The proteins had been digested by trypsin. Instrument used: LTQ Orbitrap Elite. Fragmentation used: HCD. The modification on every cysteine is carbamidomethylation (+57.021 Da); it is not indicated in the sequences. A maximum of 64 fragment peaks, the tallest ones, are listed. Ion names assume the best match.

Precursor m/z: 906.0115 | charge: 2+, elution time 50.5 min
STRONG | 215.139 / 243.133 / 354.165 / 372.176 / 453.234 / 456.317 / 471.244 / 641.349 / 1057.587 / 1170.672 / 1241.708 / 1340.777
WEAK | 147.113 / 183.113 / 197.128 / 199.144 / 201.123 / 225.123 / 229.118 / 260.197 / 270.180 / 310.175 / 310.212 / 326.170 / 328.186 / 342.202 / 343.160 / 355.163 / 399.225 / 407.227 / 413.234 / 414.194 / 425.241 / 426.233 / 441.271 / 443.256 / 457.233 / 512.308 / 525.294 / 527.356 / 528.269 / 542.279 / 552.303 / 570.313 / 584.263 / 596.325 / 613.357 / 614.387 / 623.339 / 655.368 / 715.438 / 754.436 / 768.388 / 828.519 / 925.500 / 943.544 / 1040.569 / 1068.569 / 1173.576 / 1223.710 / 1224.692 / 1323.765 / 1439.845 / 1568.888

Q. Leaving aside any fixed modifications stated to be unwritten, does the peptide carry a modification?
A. No modification to report.

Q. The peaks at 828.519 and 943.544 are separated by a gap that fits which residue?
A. The gap amounts to 115.025; the matching residue is aspartate (D) at residue mass 115.027.

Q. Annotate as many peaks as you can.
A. 147.113 [y1+], 197.128 [internal-PV], 199.144 [internal-VV], 201.123 [internal-EV-CO], 215.139 [a2+], 225.123 [b2-H2O+], 229.118 [internal-EV], 243.133 [b2+], 260.197 [y2+], 270.180 [internal-VVA], 310.175 [internal-EVV-H2O], 310.212 [internal-PVL], 328.186 [internal-EVV], 342.202 [internal-LEV], 343.160 [internal-IND], 354.165 [b3-H2O+], 372.176 [b3+], 399.225 [internal-EVVA], 441.271 [internal-LEVV], 453.234 [b4-H2O+], 456.317 [y4+], 471.244 [b4+], 527.356 [y5+], 552.303 [b5-H2O+], 570.313 [b5+], 613.357 [a6+], 614.387 [y6+], 623.339 [b6-H2O+], 641.349 [b6+], 715.438 [y7+], 754.436 [b7+], 828.519 [y8+], 943.544 [y9+], 1040.569 [y10-NH3+], 1057.587 [y10+], 1170.672 [y11+], 1224.692 [y12-NH3+], 1241.708 [y12+], 1340.777 [y13+], 1439.845 [y14+], 1568.888 [y15+]

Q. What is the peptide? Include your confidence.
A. ELEVVAINDLTSAPVLK
ID confidence: 99%